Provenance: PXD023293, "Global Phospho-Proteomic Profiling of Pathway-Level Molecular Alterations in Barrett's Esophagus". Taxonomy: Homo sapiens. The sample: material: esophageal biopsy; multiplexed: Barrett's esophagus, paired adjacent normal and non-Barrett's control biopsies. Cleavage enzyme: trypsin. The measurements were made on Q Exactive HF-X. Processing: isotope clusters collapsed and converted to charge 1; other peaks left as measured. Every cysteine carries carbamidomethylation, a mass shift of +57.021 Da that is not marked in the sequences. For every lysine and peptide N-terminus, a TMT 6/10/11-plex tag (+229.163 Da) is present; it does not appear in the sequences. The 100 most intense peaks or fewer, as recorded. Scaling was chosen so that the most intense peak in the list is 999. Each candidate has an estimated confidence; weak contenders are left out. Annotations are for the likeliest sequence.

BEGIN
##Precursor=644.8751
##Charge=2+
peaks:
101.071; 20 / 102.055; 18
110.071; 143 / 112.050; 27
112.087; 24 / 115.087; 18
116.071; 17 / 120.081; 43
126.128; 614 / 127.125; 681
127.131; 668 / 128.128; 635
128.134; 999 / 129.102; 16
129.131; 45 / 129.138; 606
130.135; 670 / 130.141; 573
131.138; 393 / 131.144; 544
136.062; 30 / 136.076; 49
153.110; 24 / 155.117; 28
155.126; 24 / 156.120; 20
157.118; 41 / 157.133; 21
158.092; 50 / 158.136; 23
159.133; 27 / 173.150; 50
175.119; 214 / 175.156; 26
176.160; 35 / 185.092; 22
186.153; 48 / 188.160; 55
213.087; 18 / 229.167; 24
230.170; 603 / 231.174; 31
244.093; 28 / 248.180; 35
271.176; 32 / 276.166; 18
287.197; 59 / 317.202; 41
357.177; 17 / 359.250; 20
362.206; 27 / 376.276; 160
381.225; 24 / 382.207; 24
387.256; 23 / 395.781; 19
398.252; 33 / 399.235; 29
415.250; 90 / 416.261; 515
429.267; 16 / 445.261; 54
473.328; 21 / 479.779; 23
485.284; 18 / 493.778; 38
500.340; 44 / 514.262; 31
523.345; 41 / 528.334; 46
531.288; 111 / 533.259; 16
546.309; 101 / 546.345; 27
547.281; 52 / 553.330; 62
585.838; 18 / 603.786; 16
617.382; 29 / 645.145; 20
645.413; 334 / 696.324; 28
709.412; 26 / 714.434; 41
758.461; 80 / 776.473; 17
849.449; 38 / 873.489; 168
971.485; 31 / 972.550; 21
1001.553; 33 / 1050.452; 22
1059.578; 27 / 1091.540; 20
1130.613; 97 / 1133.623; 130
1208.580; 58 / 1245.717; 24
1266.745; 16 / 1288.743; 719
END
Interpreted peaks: 175.119 (y1 +R) | 416.261 (y3 +QL) | 531.288 (y4 +N(deam)) | 972.550 (y8) | 317.202 (b1 +S) | 445.261 (b2 +Q) | 546.309 (b3 +T) | 758.461 (b5 +VL) | 873.489 (b6 +N(deam)) | 1001.553 (b7 +Q) | 158.092 (y1-NH3) | 271.176 (y2-NH3) | 398.252 (y3-H2O) | 399.235 (y3-NH3) | 514.262 (y4-NH3) | 1288.743 (precursor) | 357.177 (internal LN(deam)Q) | 101.071 (imm. Q) | 112.087 (imm. R-NH3) | 230.170 (intact tag) | 126.128 (reporter) | 127.125 (reporter) | 127.131 (reporter) | 128.128 (reporter) | 128.134 (reporter) | 129.131 (reporter) | 129.138 (reporter) | 130.135 (reporter) | 130.141 (reporter) | 131.138 (reporter) | 131.144 (reporter) | 231.174 (intact tag 13C)
First choice: SQTVLN(deam)QLR - 0.99
PTMs: deamidation on N6; Bonds covered: 7 of 8; Source protein: Epidermal growth factor receptor kinase substrate 8-like protein 2 (EPS8L2, Q9H6S3); Organism: Homo sapiens